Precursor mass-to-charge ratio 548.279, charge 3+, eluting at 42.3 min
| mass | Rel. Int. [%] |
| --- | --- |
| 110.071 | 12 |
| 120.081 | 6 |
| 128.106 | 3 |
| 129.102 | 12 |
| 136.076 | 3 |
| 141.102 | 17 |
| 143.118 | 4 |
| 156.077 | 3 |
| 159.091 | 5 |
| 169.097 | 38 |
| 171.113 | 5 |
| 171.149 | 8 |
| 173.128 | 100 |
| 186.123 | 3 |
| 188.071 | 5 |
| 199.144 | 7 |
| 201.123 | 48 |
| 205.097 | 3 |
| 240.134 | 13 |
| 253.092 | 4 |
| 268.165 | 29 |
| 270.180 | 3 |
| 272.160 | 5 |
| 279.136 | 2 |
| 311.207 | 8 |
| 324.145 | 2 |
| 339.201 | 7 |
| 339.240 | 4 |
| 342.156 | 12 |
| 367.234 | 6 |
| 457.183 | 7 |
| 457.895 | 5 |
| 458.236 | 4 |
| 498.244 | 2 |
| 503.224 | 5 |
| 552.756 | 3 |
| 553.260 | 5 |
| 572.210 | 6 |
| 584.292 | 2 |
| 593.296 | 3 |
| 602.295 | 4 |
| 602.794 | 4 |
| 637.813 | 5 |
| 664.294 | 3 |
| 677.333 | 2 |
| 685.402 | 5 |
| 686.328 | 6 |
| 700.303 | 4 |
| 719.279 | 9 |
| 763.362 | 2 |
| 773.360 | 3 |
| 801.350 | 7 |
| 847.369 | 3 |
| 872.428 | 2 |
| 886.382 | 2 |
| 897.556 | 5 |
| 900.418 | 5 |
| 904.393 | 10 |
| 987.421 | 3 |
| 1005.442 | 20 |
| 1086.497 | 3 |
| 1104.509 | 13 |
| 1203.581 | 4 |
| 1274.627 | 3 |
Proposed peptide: SLAPAVVTGKFDDHW (0.99)
Calculated mass: 1641.8151 Da; Share of listed intensity explained: 82%; Cleavages seen: 13 of 14
Assigned peaks:
mz,ion
205.097,y1+
342.156,y2+
457.183,y3+
572.210,y4+
719.279,y5+
847.369,y6+
904.393,y7+
1005.442,y8+
503.224,y8++
1104.509,y9+
552.756,y9++
1203.581,y10+
602.295,y10++
1274.627,y11+
637.813,y11++
457.895,y12+++
201.123,b2+
272.160,b3+
324.145,y2-H2O+
886.382,y7-H2O+
987.421,y8-H2O+
1086.497,y9-H2O+
677.333,y12-H2O++
173.128,a2+
141.102,int AP-CO
143.118,int AV-CO
169.097,int AP
171.113,int AV
171.149,int VV-CO
186.123,int GK
199.144,int VV
240.134,int APA
253.092,int DH
268.165,int PAV
270.180,int AVV
339.201,int APAV
367.234,int PAVV
110.071,immonium H
120.081,immonium F
159.091,immonium W
602.794,y10++ isotope

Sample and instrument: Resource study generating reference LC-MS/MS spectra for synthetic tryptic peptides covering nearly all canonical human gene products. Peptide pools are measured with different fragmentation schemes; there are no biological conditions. Conditions of this sample: run type: standard. MS/MS fragmentation: HCD. No biological sample was used; the peptides were synthesised.